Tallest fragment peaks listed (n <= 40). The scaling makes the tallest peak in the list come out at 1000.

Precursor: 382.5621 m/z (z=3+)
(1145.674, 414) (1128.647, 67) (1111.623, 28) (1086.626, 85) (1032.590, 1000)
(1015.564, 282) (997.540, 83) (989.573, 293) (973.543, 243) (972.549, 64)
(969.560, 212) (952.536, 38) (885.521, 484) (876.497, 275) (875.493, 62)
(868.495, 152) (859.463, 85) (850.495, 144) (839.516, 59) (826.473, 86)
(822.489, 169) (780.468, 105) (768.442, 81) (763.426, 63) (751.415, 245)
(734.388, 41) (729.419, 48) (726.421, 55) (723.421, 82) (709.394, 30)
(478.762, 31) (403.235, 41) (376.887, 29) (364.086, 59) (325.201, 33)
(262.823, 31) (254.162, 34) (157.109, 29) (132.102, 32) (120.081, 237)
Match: RPAMRRVFL
Confidence in the match: near certain, 99%
Close rivals: -
Modified residues: none
Chemical formula: C51H88N18O10S
Monoisotopic mass: 1144.6652 Da
Bond coverage: 5 of 8
Organism: Homo sapiens
Residues the ladder does not order: M4-R6, V7-F8
Annotated peaks:
1145.67 precursor
989.57 y8
751.42 b6-NH3
120.08 imm. F
768.44 b6
972.55 y8-NH3
875.49 y7-NH3
254.16 b2
325.20 b3
132.10 y1
376.89 precursor-NH3(3+)

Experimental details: Species: Homo sapiens. Experimental condition: material: lung tumor tissue; clinical group: non-small cell lung carcinoma; extract: MHC class I immunoprecipitation (W6/32), eluted peptides. Digestion enzyme: none used. Mass spectrometer used: orbitrap.